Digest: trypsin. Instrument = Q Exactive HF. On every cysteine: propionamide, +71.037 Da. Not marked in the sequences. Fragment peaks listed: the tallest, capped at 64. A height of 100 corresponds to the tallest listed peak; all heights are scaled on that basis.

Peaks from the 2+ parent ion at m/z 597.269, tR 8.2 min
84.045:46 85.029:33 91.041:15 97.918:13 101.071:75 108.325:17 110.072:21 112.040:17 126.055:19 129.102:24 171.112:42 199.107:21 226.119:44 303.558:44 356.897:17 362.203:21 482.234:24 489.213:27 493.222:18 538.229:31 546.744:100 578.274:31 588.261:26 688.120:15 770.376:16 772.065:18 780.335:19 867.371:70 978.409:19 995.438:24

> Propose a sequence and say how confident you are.
TPQSSDSENTK
Assignment confidence: 99%

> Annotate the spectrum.
84.05 -> imm(E-H2O), 101.07 -> imm(Q), 129.10 -> y1-H2O, 171.11 -> a2, 199.11 -> b2, 226.12 -> int. PQ, 362.20 -> y3, 489.21 -> y9-H2O 2+, 538.23 -> y10-NH3 2+, 546.74 -> y10 2+, 578.27 -> y5, 588.26 -> parent-H2O 2+, 780.34 -> y7, 867.37 -> y8, 978.41 -> y9-NH3